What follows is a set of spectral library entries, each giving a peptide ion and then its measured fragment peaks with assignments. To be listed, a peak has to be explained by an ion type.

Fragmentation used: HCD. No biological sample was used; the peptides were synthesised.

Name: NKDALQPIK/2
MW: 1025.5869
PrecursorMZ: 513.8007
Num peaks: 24
129.1024 38 y1-18
130.0863 6 y1-17
147.1129 22 y1
225.1349 4 b2-18
226.1185 25 b2-17
243.1451 21 b2
335.6794 3 b6^2+
340.1627 3 b3-18
341.1451 3 b3-17
357.2495 37 y3
358.1719 12 b3
384.2063 5 b7^2+
429.2108 5 b4
456.7792 26 y8^2+
485.3078 6 y4
504.7910 8 p-18^2+
505.2886 100 p-17^2+
542.2929 8 b5
598.3911 8 y5
653.3280 4 b6-17
669.4297 23 y6
670.3522 21 b6
784.4564 89 y7
880.4899 11 b8
Confidence in the match: very strong